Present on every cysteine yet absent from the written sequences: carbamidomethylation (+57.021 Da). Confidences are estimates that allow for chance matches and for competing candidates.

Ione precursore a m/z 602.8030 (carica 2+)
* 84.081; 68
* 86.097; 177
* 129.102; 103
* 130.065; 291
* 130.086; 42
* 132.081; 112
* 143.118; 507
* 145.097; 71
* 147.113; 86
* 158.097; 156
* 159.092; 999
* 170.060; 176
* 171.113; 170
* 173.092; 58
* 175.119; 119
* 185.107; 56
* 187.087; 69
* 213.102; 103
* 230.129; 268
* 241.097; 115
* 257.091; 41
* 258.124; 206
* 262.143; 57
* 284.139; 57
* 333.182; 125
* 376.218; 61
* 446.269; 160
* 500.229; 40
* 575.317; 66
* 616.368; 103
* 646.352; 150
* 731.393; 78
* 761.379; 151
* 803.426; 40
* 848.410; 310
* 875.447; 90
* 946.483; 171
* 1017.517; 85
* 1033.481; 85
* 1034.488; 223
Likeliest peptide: AVWSDAELASR (very high)
Modified residues: none
Molecular formula: C52H81N15O18
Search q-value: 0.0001
Protein match: GST N-terminal domain-containing protein (MXAN_6790, Q1CXG6)
Peaks accounted for:
* 84.081; 68 = unknown
* 86.097; 177 = immonium L/I
* 129.102; 103 = unknown
* 130.065; 291 = unknown
* 130.086; 42 = unknown
* 132.081; 112 = unknown
* 143.118; 507 = a2
* 145.097; 71 = unknown
* 147.113; 86 = unknown
* 158.097; 156 = unknown
* 159.092; 999 = immonium W
* 170.060; 176 = unknown
* 171.113; 170 = b2
* 173.092; 58 = unknown
* 175.119; 119 = y1
* 185.107; 56 = unknown
* 187.087; 69 = unknown
* 213.102; 103 = unknown
* 230.129; 268 = unknown
* 241.097; 115 = unknown
* 257.091; 41 = unknown
* 258.124; 206 = unknown
* 262.143; 57 = unknown
* 284.139; 57 = unknown
* 333.182; 125 = unknown
* 376.218; 61 = unknown
* 446.269; 160 = y4
* 500.229; 40 = unknown
* 575.317; 66 = y5
* 616.368; 103 = unknown
* 646.352; 150 = y6
* 731.393; 78 = unknown
* 761.379; 151 = y7
* 803.426; 40 = unknown
* 848.410; 310 = y8
* 875.447; 90 = unknown
* 946.483; 171 = unknown
* 1017.517; 85 = unknown
* 1033.481; 85 = unknown
* 1034.488; 223 = y9

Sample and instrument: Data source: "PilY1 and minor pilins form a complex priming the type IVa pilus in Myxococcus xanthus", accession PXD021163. Sampled organism(s): Myxococcus xanthus DK 1622. Conditions of this sample: strain: DK1622 derivative. The sample was digested using trypsin. Note that the instrument was Q Exactive.